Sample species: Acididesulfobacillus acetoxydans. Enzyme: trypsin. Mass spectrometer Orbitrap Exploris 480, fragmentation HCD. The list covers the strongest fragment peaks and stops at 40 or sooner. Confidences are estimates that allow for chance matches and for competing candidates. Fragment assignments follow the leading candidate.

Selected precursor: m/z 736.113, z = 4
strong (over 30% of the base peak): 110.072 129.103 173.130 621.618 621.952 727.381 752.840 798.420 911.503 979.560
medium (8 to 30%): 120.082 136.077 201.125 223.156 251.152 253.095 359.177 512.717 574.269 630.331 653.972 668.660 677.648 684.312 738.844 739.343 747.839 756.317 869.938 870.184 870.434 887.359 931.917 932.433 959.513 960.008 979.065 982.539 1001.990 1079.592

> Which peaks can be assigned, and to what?
y(5) = 630.331, y(6) = 727.381, y(7) = 798.420, y(8) = 911.503, y(9) = 982.539, y(10) = 1079.592, y(17)++ = 959.513, b(2) = 253.095, b(7) = 756.317, b(8) = 887.359, b(9)++ = 512.717, b(12)++ = 684.312, b(13)++ = 752.840, b(16)++ = 931.917, b(16)+++ = 621.618, b(17)+++ = 653.972, b(18)+++ = 677.648, b(25)+++ = 932.433, y(1)-H2O = 129.103, y(2)-NH3 = 201.125, immonium H = 110.072, immonium F = 120.082, b(16)+++ isotope = 621.952, y(17)++ isotope = 960.008

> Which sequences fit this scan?
HDLSSTDMHPFVHPFNPAIAPPWEAK
How sure: high, 99%

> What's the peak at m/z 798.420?
That peak, m/z 798.420, is y(7): the last 7 residues (APPWEAK), charge 1+.